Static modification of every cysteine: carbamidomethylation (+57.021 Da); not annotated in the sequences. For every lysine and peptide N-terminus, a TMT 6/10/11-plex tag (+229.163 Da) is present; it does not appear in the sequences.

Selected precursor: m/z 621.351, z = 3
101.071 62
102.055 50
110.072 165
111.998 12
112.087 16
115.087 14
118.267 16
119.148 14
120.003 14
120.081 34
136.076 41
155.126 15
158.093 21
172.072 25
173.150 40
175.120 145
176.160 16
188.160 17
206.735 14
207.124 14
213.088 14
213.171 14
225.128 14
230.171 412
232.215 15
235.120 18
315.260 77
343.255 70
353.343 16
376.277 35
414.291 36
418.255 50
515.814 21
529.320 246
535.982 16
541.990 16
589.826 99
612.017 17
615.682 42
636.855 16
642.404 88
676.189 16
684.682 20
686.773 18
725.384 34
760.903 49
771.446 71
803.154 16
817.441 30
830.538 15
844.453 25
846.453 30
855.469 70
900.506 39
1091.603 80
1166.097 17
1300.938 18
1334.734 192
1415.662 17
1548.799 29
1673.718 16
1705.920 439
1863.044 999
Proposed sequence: LADLEQEQSSKR - almost certain, 99%
Modifications: only the fixed ones
Calculated mass: 1861.0311 Da
Bonds covered: 6 of 11
Source protein: Specifically androgen-regulated gene protein (SARG, Q9BW04)
Protein's organism: Homo sapiens
Measured neutral mass: 1861.031 Da
Ions assigned: 230.171 (cleaved tag), 529.320 (b3+), 175.120 (y1+), 642.404 (b4+), 1091.603 (y7+), 315.260 (a1+), 771.446 (b5+), 343.255 (b1+), 101.071 (imm. Q), 102.055 (imm. E), 615.682 (p-NH3+++), 414.291 (b2+), 158.093 (y1-NH3+), 112.087 (imm. R-NH3)

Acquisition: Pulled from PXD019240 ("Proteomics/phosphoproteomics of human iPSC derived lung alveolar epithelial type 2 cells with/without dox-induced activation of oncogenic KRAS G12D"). Organism(s): Homo sapiens. The sample: strain: iPSC line with NKX2-1 GFP and SFTPC tdTomato reporters; material: iPSC-derived alveolar epithelial type 2 cells; genotype: doxycycline-inducible KRAS G12D in AAVS1; extract: whole proteome; tmt mix: doxycycline vs vehicle. Cleaved with trypsin. The instrument was Q Exactive HF-X. The peak lists were processed by MaxQuant, which moves fragments of known charge to their 1+ m/z.